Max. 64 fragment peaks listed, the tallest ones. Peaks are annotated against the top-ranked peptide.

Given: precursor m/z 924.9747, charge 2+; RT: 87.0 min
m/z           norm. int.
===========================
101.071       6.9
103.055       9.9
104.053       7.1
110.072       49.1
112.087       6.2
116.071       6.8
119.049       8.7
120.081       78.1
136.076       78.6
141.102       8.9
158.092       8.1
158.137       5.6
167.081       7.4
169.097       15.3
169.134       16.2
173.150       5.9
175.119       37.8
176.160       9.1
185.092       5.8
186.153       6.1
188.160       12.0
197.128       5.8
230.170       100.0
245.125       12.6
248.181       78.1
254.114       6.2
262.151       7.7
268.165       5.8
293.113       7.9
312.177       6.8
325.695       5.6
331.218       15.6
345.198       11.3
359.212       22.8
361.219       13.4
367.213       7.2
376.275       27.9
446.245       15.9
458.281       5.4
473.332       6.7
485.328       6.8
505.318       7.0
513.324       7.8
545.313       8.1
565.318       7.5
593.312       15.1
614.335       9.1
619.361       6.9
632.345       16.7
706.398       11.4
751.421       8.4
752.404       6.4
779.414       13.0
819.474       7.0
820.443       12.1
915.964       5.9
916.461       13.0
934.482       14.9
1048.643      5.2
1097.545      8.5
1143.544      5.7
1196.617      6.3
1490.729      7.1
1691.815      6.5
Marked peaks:
- 112.09: imm R-NH3
- 120.08: imm F
- 136.08: imm Y
- 158.09: y1-NH3
- 175.12: y1
- 230.17: whole tag
- 245.13: y2-NH3
- 262.15: y2
- 293.11: int(YE)
- 331.22: a1
- 359.21: b1
- 361.22: y3
- 446.25: b2
- 565.32: a3
- 593.31: b3
- 706.40: b4
- 820.44: b5
- 915.96: p-H2O 2+
- 916.46: p-NH3 2+
- 934.48: b6
- 1097.55: b7
- 1143.54: y9
- 1196.62: b8
- 1490.73: y12
Proposed sequence: [TMT6plex]-ESFLNNYVYEVSR - strong
PTMs: a TMT 6/10/11-plex tag on the N-terminus; Theoretical neutral mass: 1847.9257 Da; Mass error: +5.0 ppm; Share of listed intensity explained: 53%; Bonds covered: 11 of 12; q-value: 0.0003; Protein match: Afamin (AFM, G3MYZ3); Organism: Bos taurus; Neutral mass: 1847.935 Da; Residues whose order the peaks leave open: Y9-E10

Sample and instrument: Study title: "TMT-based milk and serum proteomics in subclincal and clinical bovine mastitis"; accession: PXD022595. This one is from Bos taurus. Experimental condition: material: serum. Cleavage enzyme: trypsin. Data were collected on Q Exactive.